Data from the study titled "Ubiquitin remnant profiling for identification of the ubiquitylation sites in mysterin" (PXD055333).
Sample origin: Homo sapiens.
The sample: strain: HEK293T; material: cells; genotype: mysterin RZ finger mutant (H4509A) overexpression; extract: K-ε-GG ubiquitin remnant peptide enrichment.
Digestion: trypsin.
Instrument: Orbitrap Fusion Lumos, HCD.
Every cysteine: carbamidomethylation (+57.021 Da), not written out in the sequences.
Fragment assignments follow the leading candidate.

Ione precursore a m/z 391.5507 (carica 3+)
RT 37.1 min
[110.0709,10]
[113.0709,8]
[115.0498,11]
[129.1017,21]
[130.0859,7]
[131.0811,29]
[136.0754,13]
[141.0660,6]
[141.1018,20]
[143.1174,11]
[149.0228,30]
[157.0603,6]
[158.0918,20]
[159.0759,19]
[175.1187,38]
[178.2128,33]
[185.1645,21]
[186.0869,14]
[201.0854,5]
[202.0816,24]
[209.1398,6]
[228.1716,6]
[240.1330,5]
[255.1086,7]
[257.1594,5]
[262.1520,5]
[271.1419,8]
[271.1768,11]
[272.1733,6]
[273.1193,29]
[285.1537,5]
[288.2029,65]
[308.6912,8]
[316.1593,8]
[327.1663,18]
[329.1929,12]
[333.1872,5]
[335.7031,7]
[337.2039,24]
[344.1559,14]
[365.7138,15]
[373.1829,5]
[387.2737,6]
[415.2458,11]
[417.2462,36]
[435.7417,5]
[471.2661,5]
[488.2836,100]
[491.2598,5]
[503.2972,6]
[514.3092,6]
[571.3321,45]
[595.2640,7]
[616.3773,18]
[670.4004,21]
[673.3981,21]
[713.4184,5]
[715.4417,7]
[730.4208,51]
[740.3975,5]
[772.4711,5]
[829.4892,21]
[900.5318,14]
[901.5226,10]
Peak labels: y1 = 175.1187, y2 = 288.2029, y3 = 417.2462, y4 = 488.2836, y5 = 730.4208, y5 2+ = 365.7138, y6 = 829.4892, y6 2+ = 415.2458, y7 = 900.5318, b2 = 159.0759, b3 = 273.1193, b4 = 344.1559, y1-NH3 = 158.0918, y2-NH3 = 271.1768, b2-H2O = 141.0660, b3-H2O = 255.1086, a2 = 131.0811, a4 = 316.1593, int. NA = 186.0869, int. AE = 201.0854, int. SN = 202.0816, int. NAV = 285.1537
First choice: ASNAVK[+114.0429]AEIR
Estimated probability: 0.99
Runners-up: none close
Modified residues: a diglycine remnant of ubiquitin on K6; Molecular formula: C48H85N17O17; Calculated mass: 1171.6309 Da; Error: -0.6 ppm; Share of listed intensity explained: 52%; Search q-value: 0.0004; Species: Homo sapiens; Residues the ladder does not order: A1-S2